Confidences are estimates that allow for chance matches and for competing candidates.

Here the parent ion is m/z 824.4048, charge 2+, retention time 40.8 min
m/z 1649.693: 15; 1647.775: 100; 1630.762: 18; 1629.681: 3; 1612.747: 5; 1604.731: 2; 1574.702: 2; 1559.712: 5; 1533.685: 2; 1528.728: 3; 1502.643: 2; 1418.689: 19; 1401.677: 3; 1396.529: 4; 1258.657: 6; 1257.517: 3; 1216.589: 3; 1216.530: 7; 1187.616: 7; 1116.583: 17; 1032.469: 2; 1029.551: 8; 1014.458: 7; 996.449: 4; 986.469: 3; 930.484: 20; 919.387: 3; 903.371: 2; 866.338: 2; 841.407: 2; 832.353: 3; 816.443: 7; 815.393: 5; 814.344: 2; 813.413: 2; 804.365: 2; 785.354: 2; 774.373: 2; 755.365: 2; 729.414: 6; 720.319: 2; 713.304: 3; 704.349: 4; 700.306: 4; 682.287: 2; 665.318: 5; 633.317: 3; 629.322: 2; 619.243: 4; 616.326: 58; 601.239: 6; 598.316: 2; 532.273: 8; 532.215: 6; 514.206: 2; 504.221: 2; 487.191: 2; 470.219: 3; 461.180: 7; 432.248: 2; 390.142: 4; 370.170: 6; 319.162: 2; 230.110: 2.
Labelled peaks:
y6 616.33
y7 +L 729.41
y8 +S 816.44
y9 +N 930.48
y10 +V 1029.55
y11 +S 1116.58
y12 +A 1187.62
y13 +A 1258.66
y14 +C[+57.0215] 1418.69
b2 +TQ 230.11
b3 +C[+57.0215] 390.14
b4 +A 461.18
b5 +A 532.22
b6 +S 619.24
b8 +VN 832.35
b9 +S 919.39
b10 +L 1032.47
y6-H2O 598.32
y14-NH3 1401.68
y15-H2O 1528.73
b5-H2O 514.21
b6-H2O 601.24
b7-H2O 700.31
b8-H2O 814.34
b10-H2O 1014.46
a5 504.22
a8 804.37
p-H2O++ 815.39
internal PGSID 470.22
Plausible peptides:
- TQC[+57.0215]AASVNSLPGSIDK (confidence 99%)
Modified residues: carbamidomethylation on C3
Molecular formula: C67H114N20O26S
Calculated monoisotopic mass: 1646.7934 Da
Intensity explained: 49%
Stretches of unproven order: T1-Q2, P11-K16

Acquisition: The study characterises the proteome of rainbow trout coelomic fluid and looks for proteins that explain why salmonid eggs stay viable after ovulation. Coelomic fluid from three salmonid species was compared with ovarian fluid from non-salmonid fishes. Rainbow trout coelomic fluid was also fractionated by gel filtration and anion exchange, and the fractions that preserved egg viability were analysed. The peptides come from proteins digested with trypsin. Spectrometer: timsTOF Pro.